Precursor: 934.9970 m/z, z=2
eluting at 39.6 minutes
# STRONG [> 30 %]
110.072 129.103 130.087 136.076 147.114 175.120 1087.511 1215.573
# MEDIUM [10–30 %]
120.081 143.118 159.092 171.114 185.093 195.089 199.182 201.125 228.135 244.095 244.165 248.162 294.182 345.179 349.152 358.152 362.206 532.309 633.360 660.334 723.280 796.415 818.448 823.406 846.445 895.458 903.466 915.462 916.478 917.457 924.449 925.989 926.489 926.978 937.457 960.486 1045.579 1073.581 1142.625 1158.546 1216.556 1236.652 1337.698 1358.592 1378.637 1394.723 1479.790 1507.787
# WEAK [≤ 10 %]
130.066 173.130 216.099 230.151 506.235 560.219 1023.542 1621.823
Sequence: YRGEQVLGGIYTGINTK 0.99
Chemical formula: C83H133N23O26; Calculated mass: 1867.9792 Da; Precursor error: +0.1 ppm; Explained intensity: 48%; Backbone bonds with an ion: 11 of 16; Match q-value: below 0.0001; Observed mass: 1867.979 Da; Order not shown by the fragments: Y1-E4, Q5-L7
Fragment annotation: 129.103 y1-H2O, 130.087 y1-NH3, 136.076 imm. Y, 147.114 y1, 228.135 internal-LGG, 230.151 y2-H2O, 248.162 y2, 345.179 y3-NH3, 362.206 y3, 506.235 b4, 532.309 y5, 633.360 y6, 660.334 b12-H2O++, 796.415 y7, 818.448 a7, 846.445 b7, 903.466 b8, 925.989 precursor-H2O++, 926.489 precursor-NH3++, 960.486 b9, 1023.542 y10, 1045.579 a10, 1073.581 b10, 1236.652 b11, 1337.698 b12, 1394.723 b13, 1479.790 a14, 1507.787 b14, 1621.823 b15

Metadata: The proteins were cleaved with trypsin. Fragmentation technique: HCD.